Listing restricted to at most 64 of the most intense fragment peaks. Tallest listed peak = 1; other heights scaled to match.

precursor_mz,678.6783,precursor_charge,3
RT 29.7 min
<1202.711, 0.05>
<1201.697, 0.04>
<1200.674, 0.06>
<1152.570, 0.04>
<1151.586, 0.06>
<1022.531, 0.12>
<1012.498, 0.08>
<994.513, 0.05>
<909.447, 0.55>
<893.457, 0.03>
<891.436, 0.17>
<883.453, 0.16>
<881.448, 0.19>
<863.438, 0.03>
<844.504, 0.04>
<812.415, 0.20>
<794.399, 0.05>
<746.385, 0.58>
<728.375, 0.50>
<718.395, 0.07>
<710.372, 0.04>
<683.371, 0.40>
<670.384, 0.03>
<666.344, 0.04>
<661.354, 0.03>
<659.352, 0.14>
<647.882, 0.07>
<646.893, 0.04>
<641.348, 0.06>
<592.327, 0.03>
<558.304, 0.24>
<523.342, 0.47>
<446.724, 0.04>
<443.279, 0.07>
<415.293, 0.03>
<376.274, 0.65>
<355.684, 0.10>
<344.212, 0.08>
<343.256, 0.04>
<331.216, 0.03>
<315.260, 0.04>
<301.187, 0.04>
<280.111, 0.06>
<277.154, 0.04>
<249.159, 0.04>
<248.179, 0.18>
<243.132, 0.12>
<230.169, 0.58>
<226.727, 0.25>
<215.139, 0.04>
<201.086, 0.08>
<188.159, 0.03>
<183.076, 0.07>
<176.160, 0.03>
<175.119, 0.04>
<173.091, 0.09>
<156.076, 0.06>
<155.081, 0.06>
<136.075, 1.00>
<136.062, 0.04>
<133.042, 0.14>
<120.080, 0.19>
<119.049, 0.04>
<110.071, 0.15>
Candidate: (+229.16)-NVDTSYLEAEC(+57.02)FK(+229.16) - secure, 99%
Mods: a TMT 6/10/11-plex tag on the N-terminus, carbamidomethylation on C11 and a TMT 6/10/11-plex tag on K13
Chemical formula: C84[13C]8H142N18[15N]2O29S
Residues whose order the peaks leave open: none
What each peak is: immonium F (120.080) | immonium C(cam) (133.042) | immonium Y (136.075) | EA-CO internal (173.091) | EA-H2O internal (183.076) | EA internal (201.086) | LE-CO internal (215.139) | intact tag (230.169) | LE internal (243.132) | YL-CO internal (249.159) | YL internal (277.154) | b1 (344.212) | y1 (376.274) | b2 (443.279) | y2 (523.342) | b3 (558.304) | b4-H2O (641.348) | b4 (659.352) | y3-NH3 (666.344) | y3 (683.371) | a5 (718.395) | b5-H2O (728.375) | b5 (746.385) | y4-H2O (794.399) | y4 (812.415) | a6 (881.448) | y5 (883.453) | b6-H2O (891.436) | b6 (909.447) | y6 (1012.498) | b7 (1022.531)

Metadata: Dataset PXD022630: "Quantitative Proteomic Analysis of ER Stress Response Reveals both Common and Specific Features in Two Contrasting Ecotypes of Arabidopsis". Taxonomy: Arabidopsis thaliana. The study compares the proteome response to endoplasmic reticulum stress, induced by tunicamycin, in seedlings of two Arabidopsis ecotypes (Col and Ler) differing in stress sensitivity, with a bzip28 bzip60 double mutant in the Col background as a further control. Untreated and treated seedlings were analysed in three biological replicates using TMT isobaric labelling, so each run holds a mix of conditions. Experimental condition: material: whole seedlings. Cleavage enzyme: trypsin. Mass spectrometer: Q Exactive. Fragmentation method: HCD.